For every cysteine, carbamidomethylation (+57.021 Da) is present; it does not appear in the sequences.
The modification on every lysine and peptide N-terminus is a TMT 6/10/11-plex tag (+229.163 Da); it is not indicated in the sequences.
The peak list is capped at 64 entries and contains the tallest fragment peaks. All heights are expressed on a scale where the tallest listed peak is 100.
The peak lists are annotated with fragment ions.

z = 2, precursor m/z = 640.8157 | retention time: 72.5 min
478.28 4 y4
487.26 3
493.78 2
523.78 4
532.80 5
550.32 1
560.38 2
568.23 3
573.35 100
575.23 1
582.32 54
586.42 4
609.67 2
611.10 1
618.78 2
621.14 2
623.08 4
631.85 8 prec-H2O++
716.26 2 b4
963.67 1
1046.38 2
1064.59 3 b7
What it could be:
1. DEELSCTVV (90%)
PTMs: only the fixed ones; Share of listed intensity explained: 8%; Protein match: Alpha-1-antichymotrypsin (SERPINA3, P01011); Residues: 256-264; Species: Homo sapiens; Measured neutral mass: 1279.617 Da; Order not shown by the fragments: D1-L4, C6-T7

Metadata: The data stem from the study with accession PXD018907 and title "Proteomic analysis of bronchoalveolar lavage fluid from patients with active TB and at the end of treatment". The sample was taken from Homo sapiens. Sample details: material: bronchoalveolar lavage fluid supernatant; mixed groups: active TB pretreatment and end of treatment in one TMT set; extract: albumin and IgG depleted, C18 StageTip fractionated peptides; fraction: fraction 1. Protease used: trypsin. Instrument: Orbitrap Fusion Lumos; fragmentation: CID. MS2 resolution: low (0.5 m/z tolerance).